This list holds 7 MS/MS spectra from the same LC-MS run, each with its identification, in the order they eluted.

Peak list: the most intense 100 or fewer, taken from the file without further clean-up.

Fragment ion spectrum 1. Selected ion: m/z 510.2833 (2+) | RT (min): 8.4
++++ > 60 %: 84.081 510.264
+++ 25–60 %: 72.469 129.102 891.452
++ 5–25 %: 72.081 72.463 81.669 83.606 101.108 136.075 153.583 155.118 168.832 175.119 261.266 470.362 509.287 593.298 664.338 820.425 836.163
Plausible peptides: {"KAGVAPYGTR": "firm, 99%"}
Fragment annotation: 72.081 [Imm-V]; 84.081 [Imm-K-NH3]; 101.108 [a1]; 136.075 [Imm-Y]; 175.119 [y1]; 593.298 [y5]; 664.338 [y6]; 820.425 [y8]; 891.452 [y9]

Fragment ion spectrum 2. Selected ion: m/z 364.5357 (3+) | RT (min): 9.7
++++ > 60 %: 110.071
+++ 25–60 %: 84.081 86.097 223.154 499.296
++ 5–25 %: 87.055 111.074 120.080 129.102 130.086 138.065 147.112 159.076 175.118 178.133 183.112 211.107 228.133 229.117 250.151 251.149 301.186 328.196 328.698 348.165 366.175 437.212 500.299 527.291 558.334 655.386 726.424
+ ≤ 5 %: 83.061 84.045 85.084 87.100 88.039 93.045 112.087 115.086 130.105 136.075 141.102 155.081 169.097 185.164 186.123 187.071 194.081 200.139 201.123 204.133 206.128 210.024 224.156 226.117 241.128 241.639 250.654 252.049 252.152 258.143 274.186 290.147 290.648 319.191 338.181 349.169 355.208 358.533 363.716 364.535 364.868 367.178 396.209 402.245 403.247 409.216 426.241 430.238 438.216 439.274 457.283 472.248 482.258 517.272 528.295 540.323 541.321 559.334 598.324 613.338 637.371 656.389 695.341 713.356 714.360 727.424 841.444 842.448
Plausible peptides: {"HIDAPTRPGK": "firm, 99%"}
Fragment annotation: 84.081 [Imm-K-NH3]; 85.084 [Imm-K-NH3+i]; 86.097 [Imm-L/I]; 87.100 [Imm-L/I+i]; 88.039 [Imm-D]; 110.071 [Imm-H]; 111.074 [Imm-H+i]; 112.087 [Imm-R-NH3]; 129.102 [y1-H2O]; 130.086 [y1-NH3]; 130.105 [y1-H2O+i]; 141.102 [internal AP-CO]; 147.112 [y1]; 155.081 [internal PG]; 159.076 [internal DA-CO]; 169.097 [internal AP]; 186.123 [y2-H2O]; 187.071 [internal DA]; 201.123 [internal ID-CO]; 204.133 [y2]; 223.154 [a2]; 224.156 [a2+i]; 229.117 [internal ID]; 251.149 [b2]; 252.152 [b2+i]; 301.186 [y3]; 319.191 [y6-H2O(2+)]; 328.196 [y6(2+)]; 328.698 [y6(2+)+i]; 338.181 [a3]; 348.165 [b3-H2O]; 349.169 [b3-H2O+i]; 355.208 [internal PTR]; 358.533 [prec-H2O(3+)]; 364.535 [prec(3+)]; 364.868 [prec(3+)+i]; 366.175 [b3]; 367.178 [b3+i]; 396.209 [b7(2+)]; 409.216 [a4]; 426.241 [internal APTR]; 437.212 [b4]; 438.216 [b4+i]; 439.274 [y4-H2O]; 457.283 [y4]; 540.323 [y5-H2O]; 558.334 [y5]; 559.334 [y5+i]; 637.371 [y6-H2O]; 655.386 [y6]; 656.389 [y6+i]; 726.424 [y7]; 727.424 [y7+i]; 841.444 [y8]; 842.448 [y8+i]

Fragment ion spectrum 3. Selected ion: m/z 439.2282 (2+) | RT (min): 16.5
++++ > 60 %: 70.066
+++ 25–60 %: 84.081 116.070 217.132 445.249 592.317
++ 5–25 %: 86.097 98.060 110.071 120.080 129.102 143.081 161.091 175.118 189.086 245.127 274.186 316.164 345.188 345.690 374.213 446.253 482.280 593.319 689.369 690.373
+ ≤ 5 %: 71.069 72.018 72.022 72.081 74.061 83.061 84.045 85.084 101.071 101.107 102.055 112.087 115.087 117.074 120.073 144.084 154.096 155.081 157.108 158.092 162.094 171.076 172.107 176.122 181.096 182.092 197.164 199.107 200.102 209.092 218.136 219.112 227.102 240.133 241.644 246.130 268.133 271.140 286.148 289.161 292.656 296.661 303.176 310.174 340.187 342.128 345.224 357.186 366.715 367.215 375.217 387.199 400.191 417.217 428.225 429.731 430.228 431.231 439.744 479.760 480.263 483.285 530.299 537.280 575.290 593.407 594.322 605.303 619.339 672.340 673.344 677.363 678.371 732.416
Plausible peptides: {"STPFAAQR": "firm, 99%"}
Fragment annotation: 70.066 [Imm-P]; 71.069 [Imm-P+i]; 74.061 [Imm-T]; 84.045 [Imm-Q-NH3]; 101.071 [Imm-Q]; 112.087 [Imm-R-NH3]; 115.087 [internal AA-CO]; 120.080 [Imm-F]; 143.081 [internal AA]; 144.084 [internal AA+i]; 157.108 [y1-H2O]; 158.092 [y1-NH3]; 161.091 [a2]; 162.094 [a2+i]; 171.076 [b2-H2O]; 172.107 [internal AQ-CO]; 175.118 [y1]; 176.122 [y1+i]; 181.096 [internal TP-H2O]; 189.086 [b2]; 199.107 [internal TP]; 200.102 [internal AQ]; 217.132 [internal PF-CO]; 218.136 [internal PF-CO+i]; 219.112 [internal FA]; 245.127 [internal PF]; 246.130 [internal PF+i]; 271.140 [internal AAQ]; 286.148 [y2-NH3]; 296.661 [y5(2+)]; 303.176 [y2]; 316.164 [internal PFA]; 345.188 [y6(2+)]; 345.690 [y6(2+)+i]; 357.186 [y3-NH3]; 374.213 [y3]; 375.217 [y3+i]; 387.199 [y7-NH3(2+)]; 428.225 [y4-NH3]; 445.249 [y4]; 446.253 [y4+i]; 592.317 [y5]; 593.319 [y5+i]; 594.322 [y5+2i]; 672.340 [y6-NH3]; 673.344 [y6-NH3+i]; 689.369 [y6]; 690.373 [y6+i]

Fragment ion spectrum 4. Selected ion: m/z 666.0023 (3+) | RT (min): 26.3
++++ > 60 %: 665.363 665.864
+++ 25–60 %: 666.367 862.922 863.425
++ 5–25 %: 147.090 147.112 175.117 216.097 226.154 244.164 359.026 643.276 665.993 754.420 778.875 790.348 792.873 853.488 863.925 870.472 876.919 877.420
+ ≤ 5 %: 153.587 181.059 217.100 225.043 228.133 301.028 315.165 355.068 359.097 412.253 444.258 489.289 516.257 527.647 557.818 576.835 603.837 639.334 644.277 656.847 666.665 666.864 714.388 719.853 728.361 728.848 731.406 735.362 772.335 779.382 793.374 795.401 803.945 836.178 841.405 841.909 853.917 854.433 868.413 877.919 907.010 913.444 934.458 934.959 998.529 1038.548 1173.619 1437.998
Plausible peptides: {"EQNRDFPAGQVGREPAPK": "firm, 99%"}
Fragment annotation: 147.112 [y1]; 226.154 [y2-H2O]; 244.164 [y2]; 412.253 [y4]; 516.257 [internal RDFP]; 603.837 [y12(2+)]; 643.276 [b5]; 644.277 [b5+i]; 719.853 [b13-NH3(2+)]; 728.361 [b13(2+)]; 754.420 [y7]; 772.335 [b6-H2O]; 790.348 [b6]; 792.873 [b14(2+)]; 793.374 [b14(2+)+i]; 841.405 [b15(2+)]; 841.909 [b15(2+)+i]; 853.488 [y8]; 868.413 [b16-NH3(2+)]; 876.919 [b16(2+)]; 877.420 [b16(2+)+i]; 877.919 [b16(2+)+2i]; 1038.548 [y10]

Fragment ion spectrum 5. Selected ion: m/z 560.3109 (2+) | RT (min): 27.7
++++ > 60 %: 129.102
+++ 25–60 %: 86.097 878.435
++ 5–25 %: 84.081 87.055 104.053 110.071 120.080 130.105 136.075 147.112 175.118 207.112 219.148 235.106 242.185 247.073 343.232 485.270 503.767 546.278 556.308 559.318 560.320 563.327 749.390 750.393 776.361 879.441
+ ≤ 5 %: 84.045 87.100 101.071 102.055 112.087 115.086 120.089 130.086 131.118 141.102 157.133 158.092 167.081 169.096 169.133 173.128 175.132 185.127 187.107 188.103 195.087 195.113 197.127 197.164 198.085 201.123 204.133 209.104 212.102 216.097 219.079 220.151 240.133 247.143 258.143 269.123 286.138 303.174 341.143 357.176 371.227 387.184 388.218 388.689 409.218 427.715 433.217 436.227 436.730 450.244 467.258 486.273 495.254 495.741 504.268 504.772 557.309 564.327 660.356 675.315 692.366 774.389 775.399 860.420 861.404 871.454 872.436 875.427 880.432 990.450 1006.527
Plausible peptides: {"IKEGEIFQR": "firm, 99%"}
Fragment annotation: 84.045 [Imm-E-H2O]; 84.081 [Imm-K-NH3]; 86.097 [Imm-L/I]; 87.100 [Imm-L/I+i]; 101.071 [Imm-Q]; 102.055 [Imm-E]; 112.087 [Imm-R-NH3]; 120.080 [Imm-F]; 158.092 [y1-NH3]; 175.118 [y1]; 242.185 [b2]; 303.174 [y2]; 343.232 [a3]; 371.227 [b3]; 433.217 [y3-NH3]; 450.244 [y3]; 495.254 [y8-NH3(2+)]; 503.767 [y8(2+)]; 504.268 [y8(2+)+i]; 504.772 [y8(2+)+2i]; 563.327 [y4]; 564.327 [y4+i]; 692.366 [y5]; 749.390 [y6]; 750.393 [y6+i]; 860.420 [y7-H2O]; 861.404 [y7-NH3]; 878.435 [y7]; 879.441 [y7+i]; 1006.527 [y8]
Probable co-eluting peptide: MDVTEHSFR (2+, m/z 561.25): 247.073 [b2]; 409.218 [y3]; 546.278 [y4]; 675.315 [y5]; 776.361 [y6]; 875.427 [y7]

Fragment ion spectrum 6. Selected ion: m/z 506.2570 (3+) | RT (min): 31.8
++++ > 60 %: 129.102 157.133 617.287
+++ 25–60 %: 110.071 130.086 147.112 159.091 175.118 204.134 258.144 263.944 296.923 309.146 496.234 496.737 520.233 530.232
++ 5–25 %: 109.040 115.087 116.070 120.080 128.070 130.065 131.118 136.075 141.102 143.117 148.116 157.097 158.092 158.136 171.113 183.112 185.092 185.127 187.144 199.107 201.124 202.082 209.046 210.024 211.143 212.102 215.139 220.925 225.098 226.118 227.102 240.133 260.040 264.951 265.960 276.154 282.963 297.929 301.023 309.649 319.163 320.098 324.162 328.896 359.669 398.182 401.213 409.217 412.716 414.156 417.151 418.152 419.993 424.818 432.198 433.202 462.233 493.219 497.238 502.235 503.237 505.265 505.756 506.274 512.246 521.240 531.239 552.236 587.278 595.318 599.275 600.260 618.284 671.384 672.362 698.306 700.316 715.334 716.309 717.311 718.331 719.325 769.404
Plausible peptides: {"AISNSGLGVTPSNDGK": "firm, 99%"}
Fragment annotation: 129.102 [y1-H2O]; 130.086 [y1-NH3]; 147.112 [y1]; 148.116 [y1+i]; 157.133 [a2]; 158.136 [a2+i]; 185.127 [b2]; 204.134 [y2]; 240.133 [internal SGL-H2O]; 258.144 [internal SGL]; 309.146 [y6(2+)]; 309.649 [y6(2+)+i]; 319.163 [y3]; 359.669 [y7(2+)]; 433.202 [y4]; 512.246 [b6-H2O]; 520.233 [y5]; 521.240 [y5+i]; 599.275 [y6-H2O]; 600.260 [y6-NH3]; 617.287 [y6]; 700.316 [y7-H2O]; 718.331 [y7]

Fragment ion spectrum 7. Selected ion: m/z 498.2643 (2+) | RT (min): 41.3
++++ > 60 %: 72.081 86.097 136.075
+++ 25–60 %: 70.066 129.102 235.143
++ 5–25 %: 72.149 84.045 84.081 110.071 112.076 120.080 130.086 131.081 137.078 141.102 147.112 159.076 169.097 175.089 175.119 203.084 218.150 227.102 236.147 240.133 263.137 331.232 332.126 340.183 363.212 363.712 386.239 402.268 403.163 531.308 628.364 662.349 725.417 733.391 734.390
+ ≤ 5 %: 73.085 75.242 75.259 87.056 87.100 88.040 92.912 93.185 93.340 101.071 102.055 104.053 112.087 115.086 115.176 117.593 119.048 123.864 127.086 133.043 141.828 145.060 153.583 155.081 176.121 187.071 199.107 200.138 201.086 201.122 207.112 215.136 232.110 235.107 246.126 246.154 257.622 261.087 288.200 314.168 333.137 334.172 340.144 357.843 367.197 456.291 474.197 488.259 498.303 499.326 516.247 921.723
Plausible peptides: {"VYAMEALAK": "firm, 99%"}
Fragment annotation: 72.081 [Imm-V]; 73.085 [Imm-V+i]; 84.045 [Imm-E-H2O]; 84.081 [Imm-K-NH3]; 86.097 [Imm-L/I]; 87.100 [Imm-L/I+i]; 102.055 [Imm-E]; 104.053 [Imm-M]; 129.102 [y1-H2O]; 130.086 [y1-NH3]; 136.075 [Imm-Y]; 137.078 [Imm-Y+i]; 147.112 [y1]; 175.089 [internal AM-CO]; 200.138 [y2-H2O]; 201.086 [internal EA]; 201.122 [y2-NH3]; 203.084 [internal AM]; 207.112 [internal YA-CO]; 218.150 [y2]; 235.107 [internal YA]; 235.143 [a2]; 236.147 [a2+i]; 261.087 [internal ME]; 263.137 [b2]; 314.168 [internal EAL]; 331.232 [y3]; 332.126 [internal AME]; 334.172 [b3]; 367.197 [y7(2+)]; 402.268 [y4]; 403.163 [internal AMEA]; 531.308 [y5]; 662.349 [y6]; 733.391 [y7]; 734.390 [y7+i]

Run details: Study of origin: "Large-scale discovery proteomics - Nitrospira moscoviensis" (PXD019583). The sample was sourced from Nitrospira moscoviensis. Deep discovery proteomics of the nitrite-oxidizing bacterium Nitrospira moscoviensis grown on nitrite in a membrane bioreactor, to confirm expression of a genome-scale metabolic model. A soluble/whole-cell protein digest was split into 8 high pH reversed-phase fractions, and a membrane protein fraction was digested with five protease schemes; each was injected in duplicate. Sample details: run type: fraction series; strain: M-1; genome: NZ_CP011801.1; material: cells; medium: NOB mineral salts medium with nitrite; setting: membrane bioreactor, steady state; extract: soluble protein fraction, high pH reversed-phase fractionated; fraction: high pH fraction 3. Protease used: trypsin. Measured on Q Exactive.